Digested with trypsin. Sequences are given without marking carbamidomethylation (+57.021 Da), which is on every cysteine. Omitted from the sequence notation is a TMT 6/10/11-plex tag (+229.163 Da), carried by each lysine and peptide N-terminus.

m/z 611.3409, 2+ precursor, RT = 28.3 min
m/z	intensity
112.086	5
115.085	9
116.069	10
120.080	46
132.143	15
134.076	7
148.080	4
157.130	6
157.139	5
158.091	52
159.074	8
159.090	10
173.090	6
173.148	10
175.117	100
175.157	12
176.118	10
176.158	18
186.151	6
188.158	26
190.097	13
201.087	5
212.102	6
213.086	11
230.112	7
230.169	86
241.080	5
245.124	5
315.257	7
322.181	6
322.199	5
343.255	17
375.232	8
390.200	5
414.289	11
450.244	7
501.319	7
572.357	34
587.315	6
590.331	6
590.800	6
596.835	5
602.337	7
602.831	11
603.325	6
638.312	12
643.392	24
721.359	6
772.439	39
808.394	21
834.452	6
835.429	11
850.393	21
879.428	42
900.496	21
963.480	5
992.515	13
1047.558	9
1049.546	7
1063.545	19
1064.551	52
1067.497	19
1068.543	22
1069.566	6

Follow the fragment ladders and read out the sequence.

With m/z 611.3409 and charge 2+, the precursor has a neutral mass of 1220.667 Da.

y ions read from the C-terminal end; the starting point is water plus a proton (19.018):
y1 175.117: +156.099 = R
y2 322.181: +147.064 = F
y3 450.244: +128.063 = Q
y 721.359: +271.115 = a mass that would fit D + R
y 808.394: +87.035 = S
y 879.428: +71.034 = A
From the final y ion to the full peptide (MH+): 342.25 = L/I with the terminal +229.16

b ladder (N-terminus first), start = proton (1.007):
b1 343.255: +342.248 = L/I with the terminal +229.16
b2 414.289: +71.034 = A
b3 501.319: +87.030 = S
b4 572.357: +71.038 = A
b5 643.392: +71.035 = A
b6 772.439: +129.047 = E
b7 900.496: +128.057 = Q
b8 1047.558: +147.062 = F
Beyond the last b ion, up to the whole peptide (MH+, less water): 156.11 = R

LASAAEQFR matches; calculated mass 1220.672 Da. Telling L from I takes more than these masses.

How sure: secure
Interpreted peaks: 112.086 R-NH3 immonium, 120.080 F immonium, 158.091 y1-NH3, 159.074 AS internal, 173.090 AE-CO internal, 175.117 y1, 201.087 AE internal, 212.102 ASA-H2O internal, 230.112 ASA internal, 230.169 whole tag, 315.257 a1, 322.181 y2, 343.255 b1, 414.289 b2, 450.244 y3, 501.319 b3, 572.357 b4, 602.337 prec-H2O 2+, 602.831 prec-NH3 2+, 643.392 b5, 721.359 y6, 772.439 b6, 808.394 y7, 879.428 y8, 900.496 b7, 1047.558 b8